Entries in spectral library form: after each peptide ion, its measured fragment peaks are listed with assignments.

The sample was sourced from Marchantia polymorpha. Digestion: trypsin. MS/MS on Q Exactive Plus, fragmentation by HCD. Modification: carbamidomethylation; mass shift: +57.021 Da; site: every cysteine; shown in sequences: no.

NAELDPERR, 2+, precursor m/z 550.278
mz: 995.835, int: 1
mz: 978.452, int: 1
mz: 943.439, int: 4
mz: 925.430, int: 4 [b8]
mz: 914.460, int: 3 [y7]
mz: 897.438, int: 4 [y7-NH3]
mz: 856.418, int: 1
mz: 854.440, int: 1
mz: 785.420, int: 3 [y6]
mz: 769.326, int: 2 [b7]
mz: 768.401, int: 5 [y6-NH3]
mz: 740.353, int: 1
mz: 672.333, int: 3 [y5]
mz: 656.300, int: 1
mz: 655.309, int: 4 [y5-NH3]
mz: 612.309, int: 1
mz: 557.401, int: 2
mz: 557.313, int: 45 [y4]
mz: 543.240, int: 12 [b5]
mz: 541.846, int: 1
mz: 541.763, int: 30 [precursor-NH3 2+]
mz: 541.273, int: 5 [precursor-H2O 2+]
mz: 540.287, int: 11 [y4-NH3]
mz: 539.302, int: 2 [y4-H2O]
mz: 533.250, int: 1
mz: 532.757, int: 2
mz: 529.260, int: 1
mz: 526.213, int: 2 [b5-NH3]
mz: 525.230, int: 2 [b5-H2O]
mz: 515.292, int: 2
mz: 498.246, int: 4
mz: 497.287, int: 2
mz: 493.257, int: 5 [y8 2+]
mz: 457.737, int: 4 [y7 2+]
mz: 439.178, int: 2
mz: 428.211, int: 3 [b4]
mz: 401.214, int: 4
mz: 393.215, int: 9 [y6 2+]
mz: 383.201, int: 3 [internal PER]
mz: 358.161, int: 5 [internal ELD]
mz: 340.149, int: 4 [internal ELD-H2O]
mz: 336.672, int: 2 [y5 2+]
mz: 331.219, int: 16 [y2]
mz: 315.129, int: 19 [b3]
mz: 313.207, int: 2 [y2-H2O]
mz: 298.102, int: 3 [b3-NH3]
mz: 281.075, int: 1
mz: 280.091, int: 1
mz: 279.160, int: 100 [y4 2+]
mz: 279.129, int: 2
mz: 270.647, int: 3 [y4-NH3 2+]
mz: 227.103, int: 1 [internal PE]
mz: 201.087, int: 1 [internal AE]
mz: 186.087, int: 28 [b2]
mz: 175.118, int: 23 [y1]
mz: 169.060, int: 2 [b2-NH3]
mz: 166.113, int: 4
mz: 158.092, int: 14 [a2]
mz: 157.108, int: 1 [y1-H2O]
mz: 147.112, int: 2
mz: 141.065, int: 3
mz: 129.102, int: 3
mz: 112.087, int: 3 [imm(R-NH3)]
mz: 102.055, int: 4 [imm(E)]
Certainty: 0.99

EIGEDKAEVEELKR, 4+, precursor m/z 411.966
mz: 973.540, int: 5 [y8]
mz: 773.450, int: 7 [y6]
mz: 729.340, int: 5
mz: 692.369, int: 5
mz: 674.382, int: 21 [y5]
mz: 656.370, int: 5 [y5-H2O]
mz: 651.347, int: 8
mz: 649.400, int: 7
mz: 630.274, int: 12
mz: 608.827, int: 20 [y10 2+]
mz: 551.318, int: 6 [y9 2+]
mz: 545.339, int: 25 [y4]
mz: 538.259, int: 16
mz: 500.283, int: 7
mz: 487.268, int: 16 [y8 2+]
mz: 481.316, int: 16
mz: 468.243, int: 52 [y12 3+]
mz: 462.241, int: 13
mz: 456.238, int: 7
mz: 451.748, int: 6 [y7 2+]
mz: 443.234, int: 11 [y7-NH3 2+]
mz: 416.298, int: 15 [y3]
mz: 406.221, int: 16 [y10 3+]
mz: 405.549, int: 8
mz: 391.190, int: 14
mz: 387.233, int: 7 [y6 2+]
mz: 368.215, int: 5
mz: 328.690, int: 9 [y5-H2O 2+]
mz: 303.213, int: 8 [y2]
mz: 299.172, int: 5
mz: 288.202, int: 15
mz: 264.168, int: 9 [y4-H2O 2+]
mz: 250.645, int: 9
mz: 244.165, int: 5
mz: 244.129, int: 9
mz: 240.134, int: 8
mz: 226.120, int: 9
mz: 225.123, int: 10 [b2-H2O]
mz: 215.139, int: 24 [a2]
mz: 209.092, int: 6
mz: 208.652, int: 13 [y3 2+]
mz: 201.124, int: 6
mz: 201.087, int: 5
mz: 199.180, int: 5
mz: 197.128, int: 100
mz: 187.071, int: 17
mz: 185.092, int: 5
mz: 175.119, int: 35 [y1]
mz: 173.092, int: 5
mz: 172.072, int: 13
mz: 171.113, int: 5
mz: 159.077, int: 21
mz: 147.113, int: 12
mz: 143.118, int: 9
mz: 141.066, int: 10
mz: 136.076, int: 18
mz: 130.086, int: 7
mz: 129.102, int: 47
mz: 129.066, int: 26
mz: 127.050, int: 6
mz: 120.081, int: 23
mz: 110.072, int: 9
mz: 104.053, int: 6
mz: 102.055, int: 33 [a1]
Certainty: 0.99